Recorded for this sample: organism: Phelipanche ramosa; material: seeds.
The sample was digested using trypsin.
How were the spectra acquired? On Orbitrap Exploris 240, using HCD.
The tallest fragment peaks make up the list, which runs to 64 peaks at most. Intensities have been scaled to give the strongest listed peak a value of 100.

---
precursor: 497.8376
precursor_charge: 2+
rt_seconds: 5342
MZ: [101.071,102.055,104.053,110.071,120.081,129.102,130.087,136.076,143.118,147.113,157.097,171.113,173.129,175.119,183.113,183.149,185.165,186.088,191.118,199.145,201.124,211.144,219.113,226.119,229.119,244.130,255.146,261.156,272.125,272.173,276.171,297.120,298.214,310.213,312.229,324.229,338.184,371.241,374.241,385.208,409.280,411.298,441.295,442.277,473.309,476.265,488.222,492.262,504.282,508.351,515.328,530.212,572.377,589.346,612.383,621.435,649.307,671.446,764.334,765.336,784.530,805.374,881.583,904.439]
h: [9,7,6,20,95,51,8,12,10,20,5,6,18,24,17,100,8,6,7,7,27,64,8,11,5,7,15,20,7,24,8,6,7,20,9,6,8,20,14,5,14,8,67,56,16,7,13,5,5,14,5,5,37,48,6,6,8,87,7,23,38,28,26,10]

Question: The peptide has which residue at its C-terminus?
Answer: K, that is, lysine.

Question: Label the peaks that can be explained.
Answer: 147.113 = y1 +K, 261.156 = y2 +N, 374.241 = y3 +I, 473.309 = y4 +V, 572.377 = y5 +V, 671.446 = y6 +V, 784.530 = y7 +I, 881.583 = y8 +P, 441.295 = y8++, 211.144 = b2 +LP, 324.229 = b3 +I, 621.435 = b6 +VVV, 129.102 = y1-H2O, 130.087 = y1-NH3, 244.130 = y2-NH3, 183.149 = a2, 199.145 = int VV, 298.214 = int VVV, 310.213 = int PIV, 312.229 = int IVV, 409.280 = int PIVV, 411.298 = int IVVV, 508.351 = int PIVVV

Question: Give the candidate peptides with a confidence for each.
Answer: LPIVVVINK
Posterior probability: 99%

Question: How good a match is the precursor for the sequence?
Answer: The calculated value is m/z 497.8366, and the resulting error is +2.0 ppm.